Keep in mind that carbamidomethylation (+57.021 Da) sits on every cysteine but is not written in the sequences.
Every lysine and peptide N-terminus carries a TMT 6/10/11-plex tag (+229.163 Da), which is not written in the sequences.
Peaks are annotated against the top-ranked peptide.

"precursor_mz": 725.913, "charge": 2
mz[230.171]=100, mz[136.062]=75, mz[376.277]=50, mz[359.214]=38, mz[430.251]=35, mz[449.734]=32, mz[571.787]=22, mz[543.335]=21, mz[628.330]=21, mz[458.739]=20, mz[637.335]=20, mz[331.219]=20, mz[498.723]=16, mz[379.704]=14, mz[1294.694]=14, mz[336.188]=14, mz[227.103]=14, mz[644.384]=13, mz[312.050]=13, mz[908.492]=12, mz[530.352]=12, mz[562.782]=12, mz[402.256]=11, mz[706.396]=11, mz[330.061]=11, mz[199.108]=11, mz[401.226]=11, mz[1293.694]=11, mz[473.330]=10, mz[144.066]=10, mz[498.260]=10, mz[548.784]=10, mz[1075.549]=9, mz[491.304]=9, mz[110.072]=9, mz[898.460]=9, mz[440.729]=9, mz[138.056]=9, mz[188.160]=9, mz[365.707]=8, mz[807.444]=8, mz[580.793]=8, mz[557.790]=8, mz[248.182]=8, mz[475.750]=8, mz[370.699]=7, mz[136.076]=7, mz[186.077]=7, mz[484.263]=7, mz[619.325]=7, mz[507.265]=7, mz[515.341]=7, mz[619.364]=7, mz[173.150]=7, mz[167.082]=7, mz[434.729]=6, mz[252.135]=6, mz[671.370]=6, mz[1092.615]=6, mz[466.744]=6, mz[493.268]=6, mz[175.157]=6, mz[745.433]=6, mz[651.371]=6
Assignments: 376.277 = y1 | 491.304 = y2 | 807.444 = y4 | 908.492 = y5 | 1092.615 = y7 | 359.214 = b1 | 430.251 = b2 | 543.335 = b3 | 644.384 = b4 | 1075.549 = b7 | 331.219 = a1 | 402.256 = a2 | 515.341 = a3 | 230.171 = whole tag
What it could be:
1. EALTCRDK, very high
Elemental formula: C55[13C]8H109N15[15N]2O19S
Calculated monoisotopic mass: 1449.8015 Da
Observed mass: 1449.811 Da
Order not fixed by the main ion series: C5-R6

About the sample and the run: Organism: Mus musculus. Conditions of this sample: strain: C57BL/6J; material: pancreatic islets.